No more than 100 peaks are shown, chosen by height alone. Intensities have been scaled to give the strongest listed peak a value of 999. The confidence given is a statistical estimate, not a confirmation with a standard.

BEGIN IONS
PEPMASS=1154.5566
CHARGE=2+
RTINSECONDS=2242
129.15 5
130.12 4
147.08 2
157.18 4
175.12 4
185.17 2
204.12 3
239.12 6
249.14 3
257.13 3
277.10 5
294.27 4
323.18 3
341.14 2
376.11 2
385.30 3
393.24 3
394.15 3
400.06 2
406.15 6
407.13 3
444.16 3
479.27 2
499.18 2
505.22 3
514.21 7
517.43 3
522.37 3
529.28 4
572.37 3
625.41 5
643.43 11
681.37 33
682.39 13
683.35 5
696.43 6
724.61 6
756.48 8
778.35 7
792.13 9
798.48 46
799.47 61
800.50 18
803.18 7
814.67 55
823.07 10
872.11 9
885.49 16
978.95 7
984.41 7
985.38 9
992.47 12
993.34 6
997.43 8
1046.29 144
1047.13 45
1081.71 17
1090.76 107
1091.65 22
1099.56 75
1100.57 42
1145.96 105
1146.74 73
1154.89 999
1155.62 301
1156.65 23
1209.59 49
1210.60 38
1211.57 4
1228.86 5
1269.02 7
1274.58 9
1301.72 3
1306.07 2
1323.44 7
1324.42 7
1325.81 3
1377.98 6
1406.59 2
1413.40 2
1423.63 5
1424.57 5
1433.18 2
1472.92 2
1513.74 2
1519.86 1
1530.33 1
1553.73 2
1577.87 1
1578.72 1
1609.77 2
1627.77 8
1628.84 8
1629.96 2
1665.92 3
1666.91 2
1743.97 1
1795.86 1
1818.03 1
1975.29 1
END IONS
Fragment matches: 129.15 y1-H2O, 239.12 b2-NH3, 385.30 b3, 514.21 b4, 625.41 b5-H2O, 643.43 b5, 681.37 y6, 682.39 y6 13C, 756.48 b6, 778.35 y7-H2O, 814.67 b14++, 885.49 b7, 984.41 b8, 1046.29 b18++, 1081.71 b19++, 1099.56 b9, 1100.57 b9 13C, 1145.96 p-H2O++, 1209.59 y11, 1210.60 y11 13C, 1325.81 b11-NH3, 1627.77 b14, 1628.84 b14 13C, 1665.92 y15, 1666.91 y15 13C
Candidate: VREEEIEVDSRVADNSFDAK
Estimated confidence: very strong, 99%
PTMs: none | Monoisotopic mass: 2307.0979 Da | Matched intensity: 25% | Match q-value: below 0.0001 | Source protein: Nucleolar and coiled-body phosphoprotein 1 (NOLC1, Q14978) | Species: Homo sapiens | Precursor neutral mass: 2307.099 Da | Order not fixed by the main ion series: V1-E3, S10-D14, N15-D18

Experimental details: Sample organism: Homo sapiens. The sample: strain: HEK293T; material: cells; extract: GFP-Trap immunoprecipitate, on-bead tryptic digest. Proteolysis: trypsin. Note that the data were acquired on Orbitrap Fusion with HCD fragmentation. The fragment scans are low resolution (about ±0.5 m/z).